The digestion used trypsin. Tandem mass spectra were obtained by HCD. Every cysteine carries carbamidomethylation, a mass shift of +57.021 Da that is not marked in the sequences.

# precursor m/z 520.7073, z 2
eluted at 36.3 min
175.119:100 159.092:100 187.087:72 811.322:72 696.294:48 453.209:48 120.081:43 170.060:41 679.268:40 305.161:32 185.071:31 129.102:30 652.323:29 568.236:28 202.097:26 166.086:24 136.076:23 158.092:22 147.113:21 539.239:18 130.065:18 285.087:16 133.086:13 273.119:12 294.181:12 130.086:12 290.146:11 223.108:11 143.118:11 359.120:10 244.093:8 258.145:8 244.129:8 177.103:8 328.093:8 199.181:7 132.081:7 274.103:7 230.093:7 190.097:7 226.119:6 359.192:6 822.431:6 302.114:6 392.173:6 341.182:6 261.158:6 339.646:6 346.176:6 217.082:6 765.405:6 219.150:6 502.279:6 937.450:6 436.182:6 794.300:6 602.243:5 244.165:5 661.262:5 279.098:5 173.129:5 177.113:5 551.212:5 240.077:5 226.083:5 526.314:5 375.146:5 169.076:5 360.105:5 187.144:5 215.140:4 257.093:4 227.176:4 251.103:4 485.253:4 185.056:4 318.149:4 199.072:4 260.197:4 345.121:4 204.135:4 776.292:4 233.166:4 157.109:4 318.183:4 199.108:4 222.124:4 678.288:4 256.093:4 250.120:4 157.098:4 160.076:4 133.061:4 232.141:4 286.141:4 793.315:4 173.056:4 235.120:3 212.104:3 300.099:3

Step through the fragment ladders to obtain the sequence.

The precursor ion at m/z 520.7073 carries charge 2+, so its neutral mass is 1039.400 Da.

y ions in order from the C-terminus, measured from water plus a proton (19.018):
y1 175.119: +156.101 = R
y2 290.146: +115.027 = D
y3 453.209: +163.063 = Y
y4 568.236: +115.027 = D
y5 696.294: +128.058 = Q
y6 811.322: +115.028 = D
Delta (MH+ - last y): 229.09 = maybe D + N; order not shown

b series, read from the N-terminus, beginning at a proton (1.007):
b(n) 230.093: +229.086 = maybe D + N; order not shown
b(n) 345.121: +115.028 = D

Putting the steps together: <229.086>DQDYDR. This is not a full sequence.

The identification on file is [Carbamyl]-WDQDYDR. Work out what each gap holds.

The gap of 229.086 is [Carbamyl]-W, calculated 229.085.
Whole peptide: calculated 1039.400 Da, measured 1039.400.

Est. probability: 99%
Ions assigned: y1 at 175.119 | y2 at 290.146 | y3 at 453.209 | y4 at 568.236 | y5 at 696.294 | y6 at 811.322 | b1 at 230.093 | b2 at 345.121 | y1-H2O at 157.109 | y1-NH3 at 158.092 | y2-NH3 at 273.119 | y3-NH3 at 436.182 | y4-NH3 at 551.212 | y5-H2O at 678.288 | y5-NH3 at 679.268 | y5-H2O++ at 339.646 | y6-H2O at 793.315 | y6-NH3 at 794.300 | a1 at 202.097 | DQ internal at 244.093 | DY-CO internal at 251.103 | DY internal at 279.098 | DQD internal at 359.120 | Y immonium at 136.076 | W immonium at 159.092